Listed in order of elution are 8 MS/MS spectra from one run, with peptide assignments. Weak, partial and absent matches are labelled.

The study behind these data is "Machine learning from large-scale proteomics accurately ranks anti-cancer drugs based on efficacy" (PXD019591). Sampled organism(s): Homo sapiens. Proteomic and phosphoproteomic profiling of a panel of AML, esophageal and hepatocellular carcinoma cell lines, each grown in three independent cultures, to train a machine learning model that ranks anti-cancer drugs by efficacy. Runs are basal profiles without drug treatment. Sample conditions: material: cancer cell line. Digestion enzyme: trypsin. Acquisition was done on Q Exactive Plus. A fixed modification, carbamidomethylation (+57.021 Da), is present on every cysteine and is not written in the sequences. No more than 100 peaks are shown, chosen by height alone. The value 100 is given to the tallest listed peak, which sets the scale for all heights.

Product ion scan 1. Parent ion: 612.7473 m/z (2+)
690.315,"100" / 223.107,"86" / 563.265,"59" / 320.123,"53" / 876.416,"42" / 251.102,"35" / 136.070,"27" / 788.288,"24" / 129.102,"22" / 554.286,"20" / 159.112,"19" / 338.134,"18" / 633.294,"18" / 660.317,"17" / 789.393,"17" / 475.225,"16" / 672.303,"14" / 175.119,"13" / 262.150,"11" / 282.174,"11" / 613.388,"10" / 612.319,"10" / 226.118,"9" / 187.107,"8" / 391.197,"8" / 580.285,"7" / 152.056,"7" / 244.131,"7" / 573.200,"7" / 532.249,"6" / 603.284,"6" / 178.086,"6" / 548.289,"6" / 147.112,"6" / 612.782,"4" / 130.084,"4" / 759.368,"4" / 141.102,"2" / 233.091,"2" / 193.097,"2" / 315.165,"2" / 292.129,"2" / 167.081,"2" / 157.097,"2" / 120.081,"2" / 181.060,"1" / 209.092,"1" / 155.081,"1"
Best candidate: SYSVGASGSS[Phospho]SR (0.55); else SYSVGASGS[Phospho]SSR (0.35); else SYSVGASGSSS[Phospho]R (0.05)
Too few site-determining ions to place the modification firmly.
Protein's organism: Homo sapiens
Neutral mass: 1223.480 Da
Fragment ions, assuming the first:
m/z 175.119: y1 +R
m/z 262.150: y2 +S
m/z 573.200: y5 +GSS[Phospho]
m/z 788.288: y8 +GAS
m/z 251.102: b2 +SY
m/z 338.134: b3 +S
m/z 475.225: y5-H3PO4
m/z 633.294: y7-H3PO4
m/z 690.315: y8-H3PO4
m/z 876.416: y10-H3PO4
m/z 233.091: b2-H2O
m/z 320.123: b3-H2O
m/z 223.107: a2
m/z 129.102: internal VG-CO
m/z 157.097: internal VG
m/z 159.112: internal SV-CO
m/z 187.107: internal SV
m/z 315.165: internal SVGA

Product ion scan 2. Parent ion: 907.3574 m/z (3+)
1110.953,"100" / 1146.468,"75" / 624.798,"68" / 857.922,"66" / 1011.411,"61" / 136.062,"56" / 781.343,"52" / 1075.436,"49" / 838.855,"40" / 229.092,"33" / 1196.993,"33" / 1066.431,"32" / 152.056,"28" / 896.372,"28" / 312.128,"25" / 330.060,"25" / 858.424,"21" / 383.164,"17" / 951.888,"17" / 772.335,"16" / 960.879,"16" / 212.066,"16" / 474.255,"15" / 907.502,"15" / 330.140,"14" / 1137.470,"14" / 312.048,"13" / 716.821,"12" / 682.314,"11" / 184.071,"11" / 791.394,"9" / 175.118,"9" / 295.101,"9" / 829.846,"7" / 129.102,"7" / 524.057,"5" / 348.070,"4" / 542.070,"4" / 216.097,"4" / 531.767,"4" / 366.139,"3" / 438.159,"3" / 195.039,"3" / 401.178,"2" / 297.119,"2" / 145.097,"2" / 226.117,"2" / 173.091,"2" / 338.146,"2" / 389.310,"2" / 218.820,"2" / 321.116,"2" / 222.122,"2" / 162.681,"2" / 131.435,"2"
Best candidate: NNTAAETEDDES[Phospho]DGEDRGGGTSGSLR (0.99)
Precursor error: +0.9 ppm
Protein's organism: Homo sapiens
Neutral mass: 2719.050 Da
Fragment ions:
m/z 175.118: y1 +R
m/z 791.394: y9
m/z 474.255: y10²⁺ +R
m/z 531.767: y11²⁺ +D
m/z 624.798: y13²⁺ +GE
m/z 682.314: y14²⁺ +D
m/z 229.092: b2 +NN
m/z 330.140: b3 +T
m/z 401.178: b4 +A
m/z 716.821: y15-H3PO4²⁺
m/z 781.343: y16-H3PO4²⁺
m/z 838.855: y17-H3PO4²⁺
m/z 896.372: y18-H3PO4²⁺
m/z 1011.411: y20-H3PO4²⁺
m/z 212.066: b2-NH3
m/z 312.128: b3-H2O
m/z 383.164: b4-H2O
m/z 145.097: internal TA-CO
m/z 173.091: internal TA
m/z 216.097: internal NT

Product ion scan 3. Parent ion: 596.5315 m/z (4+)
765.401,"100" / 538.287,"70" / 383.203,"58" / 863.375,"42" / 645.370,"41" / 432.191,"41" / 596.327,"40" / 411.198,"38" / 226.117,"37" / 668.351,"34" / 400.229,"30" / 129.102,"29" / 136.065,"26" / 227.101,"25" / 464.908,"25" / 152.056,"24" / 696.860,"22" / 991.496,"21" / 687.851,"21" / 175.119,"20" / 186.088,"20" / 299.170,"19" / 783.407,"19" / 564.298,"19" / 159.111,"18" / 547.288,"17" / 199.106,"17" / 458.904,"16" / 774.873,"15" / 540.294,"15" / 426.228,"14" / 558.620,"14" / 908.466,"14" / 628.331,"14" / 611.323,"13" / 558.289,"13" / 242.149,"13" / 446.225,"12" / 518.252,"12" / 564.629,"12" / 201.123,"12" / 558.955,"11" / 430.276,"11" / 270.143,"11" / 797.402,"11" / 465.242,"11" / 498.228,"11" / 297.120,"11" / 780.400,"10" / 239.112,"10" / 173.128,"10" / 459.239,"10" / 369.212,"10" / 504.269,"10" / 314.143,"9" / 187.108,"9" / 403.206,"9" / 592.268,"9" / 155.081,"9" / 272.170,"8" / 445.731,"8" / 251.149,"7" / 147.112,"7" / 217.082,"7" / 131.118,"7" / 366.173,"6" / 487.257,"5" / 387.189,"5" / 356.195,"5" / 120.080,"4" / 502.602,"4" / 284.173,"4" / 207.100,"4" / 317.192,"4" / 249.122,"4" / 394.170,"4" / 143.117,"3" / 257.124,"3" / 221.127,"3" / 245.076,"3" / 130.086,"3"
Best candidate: LQQGAGLESPQGQPEPGAAS[Phospho]PQR (0.90)
Precursor error: +0.2 ppm
Protein's organism: Homo sapiens
Neutral mass: 2382.097 Da
Fragment ions:
m/z 175.119: y1 +R
m/z 400.229: y3 +PQ
m/z 863.375: y8
m/z 432.191: y8²⁺
m/z 242.149: b2 +LQ
m/z 383.203: y3-NH3
m/z 611.323: y6-H3PO4
m/z 668.351: y7-H3PO4
m/z 765.401: y8-H3PO4
m/z 991.496: y10-H3PO4
m/z 592.268: precursor-NH3⁴⁺
m/z 186.088: internal GAG
m/z 226.117: internal PGA
m/z 257.124: internal QGA
m/z 299.170: internal GAGL
m/z 314.143: internal QQG
m/z 387.189: internal GLES
m/z 411.198: internal PQGQ

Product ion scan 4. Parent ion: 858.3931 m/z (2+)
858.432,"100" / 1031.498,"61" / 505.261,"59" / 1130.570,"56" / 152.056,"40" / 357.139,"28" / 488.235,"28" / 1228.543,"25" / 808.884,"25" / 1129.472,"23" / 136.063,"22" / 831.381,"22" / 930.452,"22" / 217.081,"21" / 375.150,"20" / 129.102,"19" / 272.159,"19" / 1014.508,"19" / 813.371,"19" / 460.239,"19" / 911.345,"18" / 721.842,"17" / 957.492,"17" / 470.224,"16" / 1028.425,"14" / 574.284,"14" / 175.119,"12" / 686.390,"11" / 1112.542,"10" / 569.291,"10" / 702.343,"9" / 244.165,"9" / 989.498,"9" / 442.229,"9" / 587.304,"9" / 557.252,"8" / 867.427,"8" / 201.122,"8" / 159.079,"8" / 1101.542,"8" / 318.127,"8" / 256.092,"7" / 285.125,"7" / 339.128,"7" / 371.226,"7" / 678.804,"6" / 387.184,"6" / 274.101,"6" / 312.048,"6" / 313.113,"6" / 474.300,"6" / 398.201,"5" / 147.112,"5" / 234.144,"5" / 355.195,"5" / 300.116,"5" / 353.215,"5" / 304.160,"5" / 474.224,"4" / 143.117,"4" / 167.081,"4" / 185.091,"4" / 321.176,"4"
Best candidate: TDTGIVTVEQS[Phospho]PSSSK (0.99)
Precursor error: +3.1 ppm
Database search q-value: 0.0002
Protein's organism: Homo sapiens
Neutral mass: 1714.772 Da
Fragment ions:
m/z 147.112: y1 +K
m/z 234.144: y2 +S
m/z 321.176: y3 +S
m/z 505.261: y5 +PS
m/z 1028.425: y9
m/z 1129.472: y10 +T
m/z 1228.543: y11 +V
m/z 217.081: b2 +TD
m/z 318.127: b3 +T
m/z 375.150: b4 +G
m/z 488.235: b5 +I
m/z 587.304: b6 +V
m/z 129.102: y1-H2O
m/z 574.284: y6-H3PO4
m/z 702.343: y7-H3PO4
m/z 831.381: y8-H3PO4
m/z 911.345: y8-H2O
m/z 930.452: y9-H3PO4
m/z 1031.498: y10-H3PO4
m/z 1130.570: y11-H3PO4
m/z 300.116: b3-H2O
m/z 357.139: b4-H2O
m/z 470.224: b5-H2O
m/z 569.291: b6-H2O
m/z 460.239: a5
m/z 167.081: internal PS-H2O
m/z 185.091: internal PS
m/z 201.122: internal VT
m/z 256.092: internal DTG-H2O
m/z 272.159: internal TGI
m/z 274.101: internal DTG
m/z 371.226: internal TGIV
m/z 387.184: internal DTGI

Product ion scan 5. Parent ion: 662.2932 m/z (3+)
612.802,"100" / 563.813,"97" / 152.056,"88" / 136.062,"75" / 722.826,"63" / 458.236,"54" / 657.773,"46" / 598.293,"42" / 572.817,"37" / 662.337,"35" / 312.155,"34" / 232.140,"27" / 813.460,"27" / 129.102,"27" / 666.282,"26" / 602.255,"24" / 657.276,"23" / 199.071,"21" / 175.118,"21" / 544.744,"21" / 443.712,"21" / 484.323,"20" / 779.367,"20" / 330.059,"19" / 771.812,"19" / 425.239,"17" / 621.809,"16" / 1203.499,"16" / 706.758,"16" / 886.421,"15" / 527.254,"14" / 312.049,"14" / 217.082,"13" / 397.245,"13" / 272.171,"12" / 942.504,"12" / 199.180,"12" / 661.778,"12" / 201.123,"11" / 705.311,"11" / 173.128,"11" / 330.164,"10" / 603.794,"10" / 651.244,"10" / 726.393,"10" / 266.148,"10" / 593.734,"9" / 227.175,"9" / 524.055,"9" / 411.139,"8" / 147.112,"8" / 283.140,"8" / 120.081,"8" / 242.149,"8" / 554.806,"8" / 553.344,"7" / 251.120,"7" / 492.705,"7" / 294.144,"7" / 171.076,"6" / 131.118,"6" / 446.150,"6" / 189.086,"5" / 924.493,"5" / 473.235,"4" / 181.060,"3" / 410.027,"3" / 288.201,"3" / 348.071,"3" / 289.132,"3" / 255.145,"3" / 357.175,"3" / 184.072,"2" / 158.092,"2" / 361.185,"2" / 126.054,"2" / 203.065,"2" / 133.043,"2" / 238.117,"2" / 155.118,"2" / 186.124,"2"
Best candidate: ESLLLQDSDCKAS[Phospho]PEGR (0.99)
Precursor error: -1.6 ppm
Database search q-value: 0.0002
Protein's organism: Homo sapiens
Neutral mass: 1983.858 Da
Fragment ions:
m/z 175.118: y1 +R
m/z 232.140: y2 +G
m/z 361.185: y3 +E
m/z 458.236: y4 +P
m/z 492.705: y8²⁺
m/z 593.734: y10²⁺ +SD
m/z 651.244: y11²⁺ +D
m/z 771.812: y13²⁺ +LQ
m/z 217.082: b2 +ES
m/z 330.164: b3 +L
m/z 158.092: y1-NH3
m/z 527.254: y5-H3PO4
m/z 598.293: y6-H3PO4
m/z 726.393: y7-H3PO4
m/z 886.421: y8-H3PO4
m/z 443.712: y8-H3PO4²⁺
m/z 544.744: y10-H3PO4²⁺
m/z 1203.499: y11-H3PO4
m/z 602.255: y11-H3PO4²⁺
m/z 666.282: y12-H3PO4²⁺
m/z 706.758: y12-NH3²⁺
m/z 722.826: y13-H3PO4²⁺
m/z 779.367: y14-H3PO4²⁺
m/z 199.071: b2-H2O
m/z 312.155: b3-H2O
m/z 425.239: b4-H2O
m/z 189.086: a2
m/z 357.175: internal LQD
m/z 446.150: internal QDSD
m/z 133.043: immonium C(cam)

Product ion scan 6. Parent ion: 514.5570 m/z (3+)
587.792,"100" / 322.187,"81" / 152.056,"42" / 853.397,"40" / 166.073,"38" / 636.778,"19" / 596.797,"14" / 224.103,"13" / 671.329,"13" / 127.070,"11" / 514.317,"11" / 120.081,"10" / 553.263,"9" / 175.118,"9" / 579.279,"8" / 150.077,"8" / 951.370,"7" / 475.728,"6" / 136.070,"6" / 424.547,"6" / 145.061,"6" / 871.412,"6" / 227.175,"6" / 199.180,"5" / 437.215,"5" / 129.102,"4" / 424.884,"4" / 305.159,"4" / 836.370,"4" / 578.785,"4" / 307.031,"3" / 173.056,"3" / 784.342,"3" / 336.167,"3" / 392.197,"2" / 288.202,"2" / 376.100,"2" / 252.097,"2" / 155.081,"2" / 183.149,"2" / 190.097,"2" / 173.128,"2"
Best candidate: DGPPLRGS[Phospho]NMDFR (0.90)
Precursor error: -0.1 ppm
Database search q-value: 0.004
Protein's organism: Homo sapiens
Neutral mass: 1540.649 Da
Fragment ions:
m/z 175.118: y1 +R
m/z 322.187: y2 +F
m/z 437.215: y3 +D
m/z 636.778: y10²⁺
m/z 173.056: b2 +DG
m/z 305.159: y2-NH3
m/z 587.792: y10-H3PO4²⁺
m/z 252.097: b3-H2O
m/z 145.061: a2
m/z 155.081: internal GP
m/z 120.081: immonium F

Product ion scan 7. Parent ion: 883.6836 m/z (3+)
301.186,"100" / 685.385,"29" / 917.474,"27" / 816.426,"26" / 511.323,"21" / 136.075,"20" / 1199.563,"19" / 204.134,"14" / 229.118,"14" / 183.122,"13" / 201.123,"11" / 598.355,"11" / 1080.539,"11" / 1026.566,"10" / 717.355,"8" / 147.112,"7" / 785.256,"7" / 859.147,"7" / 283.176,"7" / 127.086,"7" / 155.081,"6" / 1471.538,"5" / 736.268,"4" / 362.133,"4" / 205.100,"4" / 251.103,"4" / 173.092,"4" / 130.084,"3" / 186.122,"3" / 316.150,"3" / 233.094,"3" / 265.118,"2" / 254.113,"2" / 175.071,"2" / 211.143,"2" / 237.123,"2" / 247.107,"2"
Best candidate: LDSSEMDHS[Phospho]ENEDYTMSSPLPGK (0.50); else LDSS[Phospho]EMDHSENEDYTMSSPLPGK (0.45)
Too few site-determining ions to place the modification firmly.
Protein's organism: Homo sapiens
Neutral mass: 2648.029 Da
Fragment ions, assuming the first:
m/z 147.112: y1 +K
m/z 204.134: y2 +G
m/z 301.186: y3 +P
m/z 511.323: y5 +PL
m/z 598.355: y6 +S
m/z 685.385: y7 +S
m/z 816.426: y8 +M
m/z 917.474: y9 +T
m/z 1080.539: y10 +Y
m/z 229.118: b2 +LD
m/z 316.150: b3 +S
m/z 785.256: b13²⁺
m/z 130.084: y1-NH3
m/z 186.122: y2-H2O
m/z 283.176: y3-H2O
m/z 736.268: b13-H3PO4²⁺
m/z 201.123: a2
m/z 127.086: internal PG-CO
m/z 155.081: internal PG
m/z 175.071: internal SS
m/z 205.100: internal TM-CO
m/z 211.143: internal PL
m/z 233.094: internal TM
m/z 237.123: internal YT-CO
m/z 247.107: internal YT-H2O
m/z 265.118: internal YT
m/z 136.075: immonium Y

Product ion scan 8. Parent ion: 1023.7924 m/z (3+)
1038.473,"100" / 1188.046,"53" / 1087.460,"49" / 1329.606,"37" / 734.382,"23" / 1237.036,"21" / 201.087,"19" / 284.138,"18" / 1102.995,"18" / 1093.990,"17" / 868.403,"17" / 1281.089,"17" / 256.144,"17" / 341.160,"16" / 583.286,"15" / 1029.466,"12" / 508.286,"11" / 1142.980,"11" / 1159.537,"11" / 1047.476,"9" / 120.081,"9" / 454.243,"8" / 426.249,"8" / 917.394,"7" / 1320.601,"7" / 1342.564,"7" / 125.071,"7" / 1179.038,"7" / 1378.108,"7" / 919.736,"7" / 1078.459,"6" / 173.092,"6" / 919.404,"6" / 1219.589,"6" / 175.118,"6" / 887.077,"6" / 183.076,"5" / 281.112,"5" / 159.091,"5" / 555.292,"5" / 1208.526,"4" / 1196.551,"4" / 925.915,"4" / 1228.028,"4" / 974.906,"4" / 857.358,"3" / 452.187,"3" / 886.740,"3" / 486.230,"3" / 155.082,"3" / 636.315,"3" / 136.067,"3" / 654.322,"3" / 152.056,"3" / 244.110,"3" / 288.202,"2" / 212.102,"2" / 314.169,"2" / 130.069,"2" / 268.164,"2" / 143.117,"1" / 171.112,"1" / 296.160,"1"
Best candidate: EALPWGLEPQDVQSSDEMRS[Phospho]PEGYLR (0.85); else EALPWGLEPQDVQS[Phospho]SDEMRSPEGYLR (0.05); else EALPWGLEPQDVQSS[Phospho]DEMRSPEGYLR (0.05)
Too few site-determining ions to place the modification firmly.
Precursor error: -1.1 ppm
Protein's organism: Homo sapiens
Neutral mass: 3068.355 Da
Fragment ions, assuming the first:
m/z 175.118: y1 +R
m/z 288.202: y2 +L
m/z 508.286: y4 +GY
m/z 734.382: y6 +PE
m/z 917.394: y15²⁺
m/z 974.906: y16²⁺ +D
m/z 1087.460: y18²⁺ +PQ
m/z 1208.526: y20²⁺ +LE
m/z 1237.036: y21²⁺ +G
m/z 919.404: y23³⁺ +PW
m/z 201.087: b2 +EA
m/z 314.169: b3 +L
m/z 654.322: b6 +PWG
m/z 1219.589: y10-H3PO4
m/z 868.403: y15-H3PO4²⁺
m/z 925.915: y16-H3PO4²⁺
m/z 1038.473: y18-H3PO4²⁺
m/z 1078.459: y18-H2O²⁺
m/z 1102.995: y19-H3PO4²⁺
m/z 1142.980: y19-H2O²⁺
m/z 1159.537: y20-H3PO4²⁺
m/z 1188.046: y21-H3PO4²⁺
m/z 1228.028: y21-H2O²⁺
m/z 1281.089: y22-H3PO4²⁺
m/z 1329.606: y23-H3PO4²⁺
m/z 183.076: b2-H2O
m/z 296.160: b3-H2O
m/z 636.315: b6-H2O
m/z 173.092: a2
m/z 143.117: internal GL-CO
m/z 171.112: internal GL
m/z 256.144: internal PW-CO
m/z 284.138: internal PW
m/z 341.160: internal PWG
m/z 454.243: internal LPWG
m/z 486.230: internal WGLE
m/z 583.286: internal PWGLE
m/z 159.091: immonium W
m/z 919.736: y23³⁺ iso1